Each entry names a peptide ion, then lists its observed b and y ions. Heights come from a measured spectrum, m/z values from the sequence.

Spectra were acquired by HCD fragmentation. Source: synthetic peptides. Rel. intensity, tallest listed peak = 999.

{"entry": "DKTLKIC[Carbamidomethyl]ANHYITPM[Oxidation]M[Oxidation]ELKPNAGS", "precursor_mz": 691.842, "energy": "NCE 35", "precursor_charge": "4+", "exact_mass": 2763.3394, "mz": [106.050,163.071,244.129,345.177,394.541,445.204,448.896,481.734,486.590,520.273,552.624,573.299,586.356,591.308,601.636,603.778,654.302,672.840,686.383,699.440,729.382,731.356,779.906,806.406,815.426,901.950,962.461,1044.551], "intensity": [999,466,500,266,67,599,133,67,100,200,200,366,100,733,166,233,100,533,366,100,400,67,566,67,200,166,100,100], "assignment": ["y1","y2","b2","b3","b10^3","y5","b11^3","y9^2","b12^3","b13^3","b14^3","y6","b5","b10^2","b15^3","y11^2","y12^2","b11^2","y7","b6","b12^2","b18^3","b13^2","b20^3","y8","b15^2","y9","b9"]}

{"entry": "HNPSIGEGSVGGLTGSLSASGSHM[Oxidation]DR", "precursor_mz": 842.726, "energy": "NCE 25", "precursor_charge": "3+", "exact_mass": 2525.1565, "mz": [252.109,549.278,653.823,661.294,718.294,774.857,805.326,876.363,963.395,978.464,989.450,1076.479,1092.507,1138.035,1205.591,1220.532,1321.580], "intensity": [799,100,100,50,100,100,150,100,200,50,150,50,100,999,50,100,50], "assignment": ["b2","b5","b14^2","y13^2","y6","y16^2","y7","y8","y9","b10","y21^2","y10","b12","y24^2","b13","y12","y13"]}

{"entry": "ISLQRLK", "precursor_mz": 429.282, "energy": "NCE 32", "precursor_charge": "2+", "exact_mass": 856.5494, "mz": [147.113,201.123,260.197,329.224,372.740,416.298,544.357,598.367,657.441,711.451,744.473], "intensity": [40,150,10,130,300,50,280,60,430,20,999], "assignment": ["y1","b2","y2","y5^2","y6^2","y3","y4","b5","y5","b6","y6"]}

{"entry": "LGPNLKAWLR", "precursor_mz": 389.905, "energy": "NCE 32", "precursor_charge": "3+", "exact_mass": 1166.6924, "mz": [171.113,175.119,288.203,337.211,382.208,393.753,450.774,474.282,499.301,527.811,545.319,673.414,786.498,880.504,900.541], "intensity": [170,300,150,60,100,70,180,350,260,619,999,899,440,20,370], "assignment": ["b2","y1","y2","y5^2","b4","y6^2","y7^2","y3","y8^2","y9^2","y4","y5","y6","b8","y7"]}

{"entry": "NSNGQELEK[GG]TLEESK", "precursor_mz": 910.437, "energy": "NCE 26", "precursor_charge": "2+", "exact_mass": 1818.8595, "mz": [147.113,202.082,234.145,316.125,363.187,373.147,492.230,501.205,605.314,630.248,706.362,743.332,752.878,809.900,853.416,872.374,948.500,1077.542,1114.512,1190.626,1319.669,1328.644,1447.728,1457.687,1504.749], "intensity": [200,450,769,130,749,220,619,230,330,340,909,260,280,879,999,250,549,879,230,629,559,160,110,150,280], "assignment": ["y1","b2","y2","b3","y3","b4","y4","b5","y5","b6","y6","b7","y12^2","y13^2","y14^2","b8","y7","y8","b9","y9","y10","b11","y11","b12","y12"]}

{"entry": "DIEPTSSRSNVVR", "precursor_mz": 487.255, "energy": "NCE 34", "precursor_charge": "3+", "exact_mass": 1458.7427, "mz": [175.119,229.118,274.187,358.161,409.236,452.752,503.275,551.802,574.331,616.323], "intensity": [140,180,20,20,50,120,160,999,20,390], "assignment": ["y1","b2","y2","b3","y7^2","y8^2","y9^2","y10^2","y5","y11^2"]}

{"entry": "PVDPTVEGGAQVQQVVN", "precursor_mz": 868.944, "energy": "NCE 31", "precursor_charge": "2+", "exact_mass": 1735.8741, "mz": [133.061,197.128,232.129,312.155,459.256,510.256,609.324,738.367,795.388,852.410,923.447,1051.505,1150.574,1278.632,1406.691], "intensity": [582,215,708,734,126,190,999,860,215,316,341,999,645,303,164], "assignment": ["y1","b2","y2","b3","y4","b5","b6","b7","b8","b9","b10","b11","b12","b13","b14"]}

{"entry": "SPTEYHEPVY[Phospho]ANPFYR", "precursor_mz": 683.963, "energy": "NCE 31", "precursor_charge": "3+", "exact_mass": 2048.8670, "mz": [175.119,185.092,286.140,291.655,471.204,485.251,520.738,582.303,603.771,642.253,696.346,736.822,767.383,818.353,844.347,933.398,981.925,1010.413,1040.468,1206.534], "intensity": [250,270,80,180,170,90,80,999,639,260,360,210,390,70,310,430,90,310,70,519], "assignment": ["y1","b2","b3","y4^2","b8^2","y3","b9^2","y4","y9^2","b10^2","y5","y11^2","y6","y12^2","b7","y14^2","y15^2","y7","b9","y9"]}

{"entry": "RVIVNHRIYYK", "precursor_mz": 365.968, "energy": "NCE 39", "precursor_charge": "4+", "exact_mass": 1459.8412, "mz": [147.113,256.177,292.516,293.833,310.176,360.219,369.261,438.270,440.245,468.329,494.812,497.267,582.372,586.324,603.343,719.431,742.425,879.484,993.526], "intensity": [360,999,10,20,180,20,809,120,50,120,10,20,80,50,30,40,70,40,20], "assignment": ["y1","b2","b7^3","y6^3","y2","b6^2","b3","b7^2","y6^2","b4","b8^2","y7^2","b5","y4","y9^2","b6","y5","y6","y7"]}

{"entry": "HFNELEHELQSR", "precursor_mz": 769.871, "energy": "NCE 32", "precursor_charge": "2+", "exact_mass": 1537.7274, "mz": [175.119,262.151,285.135,385.201,390.210,399.178,454.206,503.294,506.265,518.728,528.220,627.807,632.336,641.304,701.341,769.395,898.438,907.406,1011.522,1036.448,1140.564,1149.532,1254.607,1277.591,1401.676], "intensity": [120,80,959,20,120,50,30,240,30,30,200,130,220,120,320,500,370,60,300,80,260,30,999,20,320], "assignment": ["y1","y2","b2","y6^2","y3","b3","b7^2","y4","y8^2","b8^2","b4","y10^2","y5","b5","y11^2","y6","y7","b7","y8","b8","y9","b9","y10","b10","y11"]}

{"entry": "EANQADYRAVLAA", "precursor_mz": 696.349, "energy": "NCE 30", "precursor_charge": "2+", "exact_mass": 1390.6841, "mz": [161.092,201.087,274.176,315.130,443.188,474.712,510.231,559.765,600.383,763.446,878.473,948.417,949.510,1019.454,1077.569,1118.522,1191.612,1231.607], "intensity": [659,120,240,180,110,190,619,200,160,509,719,100,999,370,330,789,180,300], "assignment": ["y2","b2","y3","b3","b4","b8^2","b9^2","b10^2","y6","y7","y8","b8","y9","b9","y10","b10","y11","b11"]}